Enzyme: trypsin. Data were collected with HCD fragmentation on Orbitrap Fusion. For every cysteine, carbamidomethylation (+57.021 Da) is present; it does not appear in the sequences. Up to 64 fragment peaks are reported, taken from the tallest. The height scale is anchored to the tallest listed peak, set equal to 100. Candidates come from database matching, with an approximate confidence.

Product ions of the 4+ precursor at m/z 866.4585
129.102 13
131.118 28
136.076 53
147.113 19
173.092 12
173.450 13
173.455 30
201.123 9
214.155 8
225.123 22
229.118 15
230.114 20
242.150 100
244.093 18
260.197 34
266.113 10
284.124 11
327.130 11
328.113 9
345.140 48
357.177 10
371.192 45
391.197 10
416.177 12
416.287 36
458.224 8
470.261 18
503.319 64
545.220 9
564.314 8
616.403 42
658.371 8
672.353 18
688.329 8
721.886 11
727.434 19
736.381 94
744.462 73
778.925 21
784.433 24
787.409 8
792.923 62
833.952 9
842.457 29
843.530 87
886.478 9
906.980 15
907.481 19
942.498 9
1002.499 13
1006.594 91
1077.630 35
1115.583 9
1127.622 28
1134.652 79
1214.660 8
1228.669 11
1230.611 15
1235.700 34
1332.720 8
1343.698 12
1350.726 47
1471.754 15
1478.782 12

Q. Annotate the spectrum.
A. 147.11 -> y1 +K, 260.20 -> y2 +L, 416.29 -> y4 +GV, 503.32 -> y5 +S, 616.40 -> y6 +I, 744.46 -> y7 +Q, 843.53 -> y8 +V, 1006.59 -> y9 +Y, 1077.63 -> y10 +A, 1134.65 -> y11 +G, 1235.70 -> y12 +T, 1350.73 -> y13 +D, 1478.78 -> y14 +Q, 242.15 -> b2 +LQ, 371.19 -> b3 +E, 470.26 -> b4 +V, 784.43 -> b7 +TGR, 1127.62 -> b10 +PFV, 564.31 -> b10²⁺, 1228.67 -> b11 +T, 1471.75 -> b14 +AGD, 736.38 -> b14²⁺, 792.92 -> b15²⁺ +L, 842.46 -> b16²⁺ +V, 906.98 -> b17²⁺ +E, 942.50 -> b18²⁺ +A, 129.10 -> y1-H2O, 727.43 -> y7-NH3, 1332.72 -> y13-H2O, 225.12 -> b2-NH3, 214.16 -> a2, 173.09 -> int(TA), 201.12 -> int(VT), 229.12 -> int(EV), 230.11 -> int(TQ), 244.09 -> int(QD), 327.13 -> int(TQD-H2O), 345.14 -> int(TQD), 357.18 -> int(QEV), 391.20 -> int(YVQ), 416.18 -> int(ATQD), 458.22 -> int(QEVT), 136.08 -> imm Y, 907.48 -> b17²⁺ isotope

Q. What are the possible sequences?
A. LQEVTGRPFVTAGDLVEATQDTGAYVQISGVLK
Certainty: 99%

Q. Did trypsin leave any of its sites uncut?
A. No, none.

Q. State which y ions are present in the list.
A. y1, y2, y4, y5, y6, y7, y8, y9, y10, y11, y12, y13 and y14.

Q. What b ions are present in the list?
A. b2, b3, b4, b7, b10, b11, b14, b15, b16, b17 and b18.